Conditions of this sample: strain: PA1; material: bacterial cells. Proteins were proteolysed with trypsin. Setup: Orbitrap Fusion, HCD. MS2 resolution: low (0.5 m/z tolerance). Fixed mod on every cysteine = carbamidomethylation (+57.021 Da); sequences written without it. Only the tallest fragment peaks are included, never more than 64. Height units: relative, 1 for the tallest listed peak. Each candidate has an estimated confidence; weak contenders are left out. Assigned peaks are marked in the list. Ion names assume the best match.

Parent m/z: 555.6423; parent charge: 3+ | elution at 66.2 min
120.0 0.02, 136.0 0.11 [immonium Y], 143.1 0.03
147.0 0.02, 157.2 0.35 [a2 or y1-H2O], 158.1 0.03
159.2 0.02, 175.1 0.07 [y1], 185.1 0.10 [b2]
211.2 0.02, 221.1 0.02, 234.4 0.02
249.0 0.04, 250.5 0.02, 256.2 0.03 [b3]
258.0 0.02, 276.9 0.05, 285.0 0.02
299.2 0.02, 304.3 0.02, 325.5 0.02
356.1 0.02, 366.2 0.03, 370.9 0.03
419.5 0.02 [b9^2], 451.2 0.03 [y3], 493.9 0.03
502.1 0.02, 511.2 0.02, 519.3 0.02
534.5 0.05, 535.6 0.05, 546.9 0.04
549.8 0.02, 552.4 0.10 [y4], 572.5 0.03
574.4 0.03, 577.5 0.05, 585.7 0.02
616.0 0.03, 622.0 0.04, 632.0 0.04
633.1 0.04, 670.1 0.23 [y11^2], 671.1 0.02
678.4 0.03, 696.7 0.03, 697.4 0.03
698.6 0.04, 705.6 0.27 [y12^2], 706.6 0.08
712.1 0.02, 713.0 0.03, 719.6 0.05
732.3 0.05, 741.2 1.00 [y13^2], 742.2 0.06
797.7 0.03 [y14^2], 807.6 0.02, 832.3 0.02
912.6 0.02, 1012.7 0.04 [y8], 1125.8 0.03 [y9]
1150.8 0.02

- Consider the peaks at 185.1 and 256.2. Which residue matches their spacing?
  Spacing 71.1 -> alanine (A), residue mass 71.0.

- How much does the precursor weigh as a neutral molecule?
  A neutral mass of 1663.905 Da follows from (m/z − 1.00728) × 3.

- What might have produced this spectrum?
    ALAAGRLPSYLTFER - 99%

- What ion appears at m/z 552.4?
  The ion observed at m/z 552.4 is y4. It represents the last 4 residues (TFER), charge 1+.

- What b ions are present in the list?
  b2, b3 and b9.

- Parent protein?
  tRNA (guanine-N(7)-)-methyltransferase (trmB, A0A2N9ANV7), residues 227 to 241.

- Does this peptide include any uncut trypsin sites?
  1, on the C-terminal side of R6.